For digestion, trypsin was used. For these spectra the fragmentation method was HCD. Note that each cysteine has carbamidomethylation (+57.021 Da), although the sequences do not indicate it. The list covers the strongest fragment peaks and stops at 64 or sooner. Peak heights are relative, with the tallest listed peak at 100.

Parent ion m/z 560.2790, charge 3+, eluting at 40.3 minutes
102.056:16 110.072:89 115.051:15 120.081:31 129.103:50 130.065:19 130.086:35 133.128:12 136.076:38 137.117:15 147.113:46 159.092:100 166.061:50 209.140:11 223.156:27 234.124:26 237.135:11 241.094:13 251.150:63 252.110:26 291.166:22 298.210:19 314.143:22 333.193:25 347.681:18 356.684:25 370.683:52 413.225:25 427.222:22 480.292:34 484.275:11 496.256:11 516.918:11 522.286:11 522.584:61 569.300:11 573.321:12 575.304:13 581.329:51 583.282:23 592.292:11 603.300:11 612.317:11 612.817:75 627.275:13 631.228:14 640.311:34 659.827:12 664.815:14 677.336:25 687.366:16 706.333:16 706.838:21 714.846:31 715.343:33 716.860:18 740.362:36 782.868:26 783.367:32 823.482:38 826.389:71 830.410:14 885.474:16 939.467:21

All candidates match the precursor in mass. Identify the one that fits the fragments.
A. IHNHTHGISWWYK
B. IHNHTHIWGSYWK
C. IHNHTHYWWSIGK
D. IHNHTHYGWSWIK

B fits best. In terms of matched b and y ions, the counts are 10 for A, 15 for B, 8 for C and 8 for D.

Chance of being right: 0.99
Ions assigned: {"immonium H": 110.072, "y(1)-18": 129.103, "y(1)-17": 130.086, "immonium Y": 136.076, "y(1)": 147.113, "immonium W": 159.092, "a(2)": 223.156, "b(2)": 251.150, "int HN": 252.110, "y(2)": 333.193, "b(6)^2+": 370.683, "b(7)^2+": 427.222, "y(3)": 496.256, "y(12)^3+": 522.584, "a(5)": 575.304, "y(4)": 583.282, "b(10)^2+": 592.292, "b(5)": 603.300, "y(5)": 640.311, "b(11)-18^2+": 664.815, "y(11)-17^2+": 706.333, "y(11)-17^2+ isotope": 706.838, "y(11)^2+": 714.846, "y(11)^2+ isotope": 715.343, "b(6)": 740.362, "y(12)^2+": 783.367, "y(6)": 826.389, "y(7)": 939.467}